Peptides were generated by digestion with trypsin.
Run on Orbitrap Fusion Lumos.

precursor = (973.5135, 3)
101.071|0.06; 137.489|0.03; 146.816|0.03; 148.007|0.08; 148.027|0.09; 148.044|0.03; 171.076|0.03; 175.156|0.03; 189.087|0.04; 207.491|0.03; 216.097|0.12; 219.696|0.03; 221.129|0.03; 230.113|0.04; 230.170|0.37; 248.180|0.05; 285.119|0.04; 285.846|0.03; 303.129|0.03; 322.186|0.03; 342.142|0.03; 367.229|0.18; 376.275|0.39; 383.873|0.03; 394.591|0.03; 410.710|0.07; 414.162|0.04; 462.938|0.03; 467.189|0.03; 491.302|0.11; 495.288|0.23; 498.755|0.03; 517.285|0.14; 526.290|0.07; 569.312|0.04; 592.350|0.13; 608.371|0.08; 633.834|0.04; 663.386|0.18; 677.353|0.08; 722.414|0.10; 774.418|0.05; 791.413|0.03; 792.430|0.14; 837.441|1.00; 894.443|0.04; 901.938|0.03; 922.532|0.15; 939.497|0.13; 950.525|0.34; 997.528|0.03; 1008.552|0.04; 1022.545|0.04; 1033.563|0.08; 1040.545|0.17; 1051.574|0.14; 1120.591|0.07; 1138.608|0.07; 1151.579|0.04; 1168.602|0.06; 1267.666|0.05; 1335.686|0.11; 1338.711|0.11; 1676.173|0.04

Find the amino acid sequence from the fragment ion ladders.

With a charge of 3+, the precursor at m/z 973.5135 amounts to 2917.519 Da as a neutral molecule.

For the y series, read from the C-terminus and start from water plus a proton (19.018):
y1 376.275: +357.257 = K(+229.16)
y2 491.302: +115.027 = D
y3 592.350: +101.048 = T
y4 663.386: +71.036 = A
y5 792.430: +129.044 = E
y6 939.497: +147.067 = F
y7 1040.545: +101.048 = T
y8 1168.602: +128.057 = Q
y10 1338.711: +170.109 = a gap (could be A + V, or G + L/I, in either order)
Delta mass, final y ion to intact peptide (MH+): 1579.81 = a gap that this step does not resolve

b ladder, starting at 1.007 for a proton, read from the N-terminus:
b1 367.229: +366.222 = H with the terminal +229.16
b2 495.288: +128.059 = Q
b3 608.371: +113.083 = L/I
b4 722.414: +114.043 = N
b5 837.441: +115.027 = D
b6 950.525: +113.084 = L/I
b7 1051.574: +101.049 = T
b8 1138.608: +87.034 = S

b 1138.608 plus y 1338.711 differs from the neutral mass plus two protons by 442.21 = a gap that this step does not resolve

That gives (tmt)-HQLNDLTS{442.21}{170.109}QTFEATDK(tmt); these steps do not settle the rest. I and L are not distinguished.

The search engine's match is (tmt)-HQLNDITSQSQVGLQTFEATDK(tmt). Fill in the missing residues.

Gap 442.21 -> QSQV (442.218)
Gap 170.109 -> GL (170.106)
Its calculated mass is 2917.519 Da, and the precursor gives 2917.519.

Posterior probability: 0.99
Peak assignments:
- 101.071: immonium Q
- 171.076: int TS-H2O
- 189.087: int TS
- 216.097: int SQ
- 230.113: int QT
- 230.170: tag ion
- 285.119: int SQS-H2O
- 303.129: int SQS
- 367.229: b1
- 376.275: y1
- 410.710: b5-NH3^2
- 491.302: y2
- 495.288: b2
- 517.285: b7-H2O^2
- 526.290: b7^2
- 592.350: y3
- 608.371: b3
- 633.834: b9^2
- 663.386: y4
- 677.353: b10^2
- 722.414: b4
- 774.418: y5-H2O
- 792.430: y5
- 837.441: b5
- 922.532: a6
- 939.497: y6
- 950.525: b6
- 1033.563: b7-H2O
- 1040.545: y7
- 1051.574: b7
- 1120.591: b8-H2O
- 1138.608: b8
- 1151.579: y8-NH3
- 1168.602: y8
- 1335.686: b10-H2O
- 1338.711: y10